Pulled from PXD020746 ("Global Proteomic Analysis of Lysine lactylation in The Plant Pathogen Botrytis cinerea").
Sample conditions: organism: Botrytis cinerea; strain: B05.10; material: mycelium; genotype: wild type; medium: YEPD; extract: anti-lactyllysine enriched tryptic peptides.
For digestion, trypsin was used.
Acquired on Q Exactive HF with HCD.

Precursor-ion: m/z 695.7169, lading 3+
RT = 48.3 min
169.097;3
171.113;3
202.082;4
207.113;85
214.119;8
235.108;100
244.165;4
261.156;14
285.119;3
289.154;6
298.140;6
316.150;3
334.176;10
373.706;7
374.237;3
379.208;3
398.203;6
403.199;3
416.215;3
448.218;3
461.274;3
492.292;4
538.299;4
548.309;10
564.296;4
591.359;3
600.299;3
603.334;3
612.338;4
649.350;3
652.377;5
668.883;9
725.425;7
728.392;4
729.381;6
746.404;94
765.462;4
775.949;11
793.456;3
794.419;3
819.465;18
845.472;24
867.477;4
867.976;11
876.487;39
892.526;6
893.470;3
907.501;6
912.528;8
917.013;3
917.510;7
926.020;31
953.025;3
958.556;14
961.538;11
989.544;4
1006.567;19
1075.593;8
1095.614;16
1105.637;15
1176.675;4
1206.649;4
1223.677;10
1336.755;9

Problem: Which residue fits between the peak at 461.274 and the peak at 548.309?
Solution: The distance between the peaks is 87.035, which fits the residue mass of serine (S), 87.032.

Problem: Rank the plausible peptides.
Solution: YAVNSTIIQHLVPTSSLNK [confident, 99%]

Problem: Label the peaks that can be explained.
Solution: internal AV (171.113); internal NS (202.082); a2 (207.113); internal VN (214.119); b2 (235.108); y2 (261.156); b3 (334.176); y7^2 (373.706); y3 (374.237); internal IQH (379.208); internal NSTI (416.215); b4 (448.218); y4 (461.274); internal IIQH (492.292); y5 (548.309); b10^2 (564.296); internal PTSSLN (600.299); y11-H2O^2 (603.334); y11^2 (612.338); y6 (649.350); y12^2 (668.883); y13^2 (725.425); y7-H2O (728.392); y7-NH3 (729.381); y7 (746.404); y14^2 (775.949); y15^2 (819.465); y8 (845.472); y16-H2O^2 (867.477); y16-NH3^2 (867.976); y16^2 (876.487); y17-H2O^2 (917.013); y17-NH3^2 (917.510); y17^2 (926.020); y18-NH3^2 (953.025); y9 (958.556); y18^2 (961.538); y10 (1095.614); y11-NH3 (1206.649); y11 (1223.677); y12 (1336.755)